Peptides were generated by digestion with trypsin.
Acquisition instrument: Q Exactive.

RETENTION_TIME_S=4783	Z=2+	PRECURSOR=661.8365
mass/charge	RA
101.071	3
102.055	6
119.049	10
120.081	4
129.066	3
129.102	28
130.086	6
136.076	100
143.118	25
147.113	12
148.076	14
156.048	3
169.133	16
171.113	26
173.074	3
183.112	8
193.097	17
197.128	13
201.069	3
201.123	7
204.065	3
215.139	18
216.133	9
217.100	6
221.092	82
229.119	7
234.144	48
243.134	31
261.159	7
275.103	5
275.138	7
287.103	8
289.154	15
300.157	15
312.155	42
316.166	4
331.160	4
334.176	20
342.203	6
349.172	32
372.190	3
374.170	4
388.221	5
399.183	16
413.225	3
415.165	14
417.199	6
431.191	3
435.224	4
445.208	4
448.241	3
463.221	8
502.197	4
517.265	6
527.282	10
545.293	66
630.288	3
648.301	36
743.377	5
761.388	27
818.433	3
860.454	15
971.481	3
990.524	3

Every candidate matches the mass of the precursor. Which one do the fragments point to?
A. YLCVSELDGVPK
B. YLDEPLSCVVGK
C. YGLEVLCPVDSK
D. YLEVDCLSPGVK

Best fit: C
How many b and y ions does each candidate match? 1 for A, 1 for B, 11 for C and 1 for D.

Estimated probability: 99%
What each peak is: 147.11 y1, 234.14 y2, 349.17 y3, 448.24 y4, 545.29 y5, 648.30 y6, 761.39 y7, 860.45 y8, 221.09 b2, 334.18 b3, 463.22 b4, 129.10 y1-18, 130.09 y1-17, 216.13 y2-18, 331.16 y3-18, 527.28 y5-18, 630.29 y6-18, 743.38 y7-18, 372.19 y7-18(2+), 971.48 y9-18, 316.17 b3-18, 445.21 b4-18, 193.10 a2, 435.22 a4, 143.12 internal GL-28, 169.13 internal PV-28, 171.11 internal GL, 173.07 internal CP-28, 197.13 internal PV, 201.07 internal CP, 201.12 internal EV-28, 215.14 internal LE-28, 217.10 internal LC, 229.12 internal EV, 243.13 internal LE, 300.16 internal GLE, 312.16 internal PVD, 342.20 internal LEV, 413.23 internal VLCP, 415.17 internal CPVD, 102.06 immonium E, 136.08 immonium Y